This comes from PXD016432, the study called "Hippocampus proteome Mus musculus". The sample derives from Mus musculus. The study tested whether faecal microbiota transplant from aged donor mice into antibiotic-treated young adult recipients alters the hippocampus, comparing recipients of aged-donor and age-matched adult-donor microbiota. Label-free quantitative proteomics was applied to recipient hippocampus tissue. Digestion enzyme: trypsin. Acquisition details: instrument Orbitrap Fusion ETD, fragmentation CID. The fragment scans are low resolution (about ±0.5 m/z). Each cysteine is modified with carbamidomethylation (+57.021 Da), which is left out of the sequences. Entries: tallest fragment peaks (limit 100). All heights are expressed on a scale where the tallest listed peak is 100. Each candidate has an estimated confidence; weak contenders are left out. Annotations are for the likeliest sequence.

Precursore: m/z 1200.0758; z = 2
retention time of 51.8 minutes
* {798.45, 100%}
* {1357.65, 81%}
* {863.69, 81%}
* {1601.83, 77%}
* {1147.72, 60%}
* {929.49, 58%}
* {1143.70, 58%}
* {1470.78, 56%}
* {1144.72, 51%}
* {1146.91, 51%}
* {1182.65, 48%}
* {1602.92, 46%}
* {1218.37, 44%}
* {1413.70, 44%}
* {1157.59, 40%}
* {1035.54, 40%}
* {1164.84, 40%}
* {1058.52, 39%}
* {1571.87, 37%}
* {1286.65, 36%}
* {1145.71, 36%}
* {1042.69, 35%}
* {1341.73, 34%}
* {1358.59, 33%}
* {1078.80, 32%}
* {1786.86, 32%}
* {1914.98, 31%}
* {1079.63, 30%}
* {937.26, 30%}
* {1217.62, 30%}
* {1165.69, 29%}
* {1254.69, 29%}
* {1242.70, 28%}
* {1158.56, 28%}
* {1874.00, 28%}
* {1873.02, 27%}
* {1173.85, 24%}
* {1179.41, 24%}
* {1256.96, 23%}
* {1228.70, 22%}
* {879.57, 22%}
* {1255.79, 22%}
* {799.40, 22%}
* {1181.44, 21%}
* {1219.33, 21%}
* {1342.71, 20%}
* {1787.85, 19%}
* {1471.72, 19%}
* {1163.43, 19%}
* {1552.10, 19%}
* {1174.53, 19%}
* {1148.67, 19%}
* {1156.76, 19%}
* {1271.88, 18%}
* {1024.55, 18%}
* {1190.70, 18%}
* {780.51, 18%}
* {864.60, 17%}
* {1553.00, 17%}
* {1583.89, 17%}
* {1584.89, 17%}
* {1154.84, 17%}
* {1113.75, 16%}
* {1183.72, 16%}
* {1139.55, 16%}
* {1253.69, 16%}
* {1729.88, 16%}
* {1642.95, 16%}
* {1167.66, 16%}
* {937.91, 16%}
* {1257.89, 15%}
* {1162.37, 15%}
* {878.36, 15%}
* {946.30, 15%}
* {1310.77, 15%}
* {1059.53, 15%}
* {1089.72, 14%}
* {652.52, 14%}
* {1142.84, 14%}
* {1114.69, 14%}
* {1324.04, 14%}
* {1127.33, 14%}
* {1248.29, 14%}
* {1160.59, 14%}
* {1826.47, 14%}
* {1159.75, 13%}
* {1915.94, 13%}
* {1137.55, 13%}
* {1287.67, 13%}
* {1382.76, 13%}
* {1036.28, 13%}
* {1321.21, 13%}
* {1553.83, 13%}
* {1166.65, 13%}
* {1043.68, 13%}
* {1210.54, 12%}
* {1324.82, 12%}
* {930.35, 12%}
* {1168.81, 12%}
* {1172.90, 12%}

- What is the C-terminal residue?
  Lysine, K.

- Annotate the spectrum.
  y6+ 798.45, y8+ 1058.52, y9+ 1157.59, y10+ 1286.65, y11+ 1357.65, y12+ 1470.78, y13+ 1571.87, y14+ 1642.95, y15+ 1729.88, y16+ 1786.86, y18+ 1914.98, b11+ 1042.69, b12+ 1113.75, b13+ 1242.70, b14+ 1341.73, b16+ 1601.83, y9-H2O+ 1139.55, b11-H2O+ 1024.55, b16-H2O+ 1583.89, y7+ or b10+ 929.49, y6+ isotope 799.40, b11+ isotope 1043.68, y8+ isotope 1059.53, b12+ isotope 1114.69, y9+ isotope 1158.56, y10+ isotope 1287.67, b14+ isotope 1342.71, y11+ isotope 1358.59, y12+ isotope 1471.72, b16-H2O+ isotope 1584.89, b16+ isotope 1602.92, y16+ isotope 1787.85, y18+ isotope 1915.94

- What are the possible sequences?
  NKLEGAGSATIAEVEMPFYEDK
P(correct): 99%

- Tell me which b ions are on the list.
  b11, b12, b13, b14 and b16.

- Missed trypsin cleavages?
  After K2; 1 in total.

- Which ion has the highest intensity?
  The peak at m/z 798.45 is the ion y6+, which here means the last 6 residues (PFYEDK), charge 1+.

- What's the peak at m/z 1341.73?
  At m/z 1341.73: b14+, corresponding to the first 14 residues (NKLEGAGSATIAEV), charge 1+.